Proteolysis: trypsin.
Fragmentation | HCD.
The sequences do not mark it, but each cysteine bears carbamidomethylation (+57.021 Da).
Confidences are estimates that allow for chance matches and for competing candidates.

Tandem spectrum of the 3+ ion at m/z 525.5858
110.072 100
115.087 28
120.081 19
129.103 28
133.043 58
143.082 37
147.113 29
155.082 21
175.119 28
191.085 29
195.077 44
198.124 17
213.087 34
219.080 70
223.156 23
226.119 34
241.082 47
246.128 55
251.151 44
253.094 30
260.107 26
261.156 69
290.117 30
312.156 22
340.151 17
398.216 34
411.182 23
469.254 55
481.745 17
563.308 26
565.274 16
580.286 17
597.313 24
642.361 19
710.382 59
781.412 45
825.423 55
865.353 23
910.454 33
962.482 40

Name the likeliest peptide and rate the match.
1. [Gln->pyro-Glu]-QEVCIHDLQAHNK (prob. 99%)

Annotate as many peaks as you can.
110.072 is imm H, 261.156 is y(2), 133.043 is imm C(cam), 825.423 is y(7), 469.254 is y(4), 241.082 is b(2), 251.151 is internal IH, 962.482 is y(8), 213.087 is a(2), 398.216 is y(3), 253.094 is internal HD, 147.113 is y(1), 129.103 is y(1)-H2O, 260.107 is internal VC, 597.313 is y(5), 865.353 is b(7), 411.182 is internal CIH, 223.156 is internal IH-CO, 312.156 is a(3), 580.286 is y(5)-NH3, 340.151 is b(3), 481.745 is y(8)^2+

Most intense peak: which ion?
Peak m/z 110.072 -> imm H: the immonium ion of histidine.

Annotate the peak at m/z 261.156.
m/z 261.156 corresponds to y(2), i.e. the last 2 residues (NK), charge 1+.